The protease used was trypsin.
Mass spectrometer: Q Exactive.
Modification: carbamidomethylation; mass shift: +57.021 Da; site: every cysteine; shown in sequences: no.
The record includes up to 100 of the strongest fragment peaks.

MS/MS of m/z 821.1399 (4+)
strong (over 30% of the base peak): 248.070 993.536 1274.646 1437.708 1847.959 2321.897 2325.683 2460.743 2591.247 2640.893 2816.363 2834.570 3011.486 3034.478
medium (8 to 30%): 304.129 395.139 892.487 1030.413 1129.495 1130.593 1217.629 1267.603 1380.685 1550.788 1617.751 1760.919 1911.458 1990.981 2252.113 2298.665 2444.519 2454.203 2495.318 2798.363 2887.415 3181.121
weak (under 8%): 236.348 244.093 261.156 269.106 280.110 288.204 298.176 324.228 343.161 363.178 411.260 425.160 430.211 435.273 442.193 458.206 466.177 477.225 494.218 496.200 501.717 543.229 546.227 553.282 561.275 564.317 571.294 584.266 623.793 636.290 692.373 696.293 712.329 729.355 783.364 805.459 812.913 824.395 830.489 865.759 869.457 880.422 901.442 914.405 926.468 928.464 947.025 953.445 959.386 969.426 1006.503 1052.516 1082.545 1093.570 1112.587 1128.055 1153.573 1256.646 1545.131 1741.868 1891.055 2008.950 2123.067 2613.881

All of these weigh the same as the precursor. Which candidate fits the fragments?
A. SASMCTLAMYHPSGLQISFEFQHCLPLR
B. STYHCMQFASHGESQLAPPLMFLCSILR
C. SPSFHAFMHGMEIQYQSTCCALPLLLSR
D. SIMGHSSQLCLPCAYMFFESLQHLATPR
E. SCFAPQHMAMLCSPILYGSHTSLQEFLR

Answer: E

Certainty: almost certain
What each peak is:
  288.204 y2
  435.273 y3
  564.317 y4
  692.373 y5
  805.459 y6
  892.487 y7
  993.536 y8
  1130.593 y9
  1217.629 y10
  1274.646 y11
  1437.708 y12
  1550.788 y13
  1760.919 y15
  1847.959 y16
  2252.113 y19
  2454.203 y21
  2591.247 y22
  2816.363 y24
  2887.415 y25
  3034.478 y26
  248.070 b2
  395.139 b3
  466.177 b4
  959.386 b8
  1030.413 b9
  1112.587 y9-H2O
  1256.646 y11-H2O
  1990.981 y17-NH3
  1052.516 y18-NH3++
  1153.573 y20-NH3++
  2798.363 y24-H2O
  914.405 b16-NH3++
  269.106 HM internal
  298.176 SPI internal
  324.228 PIL internal
  363.178 PQH internal
  411.260 SPIL internal
  458.206 LCSP internal
  494.218 PQHM internal
  696.293 PQHMAM internal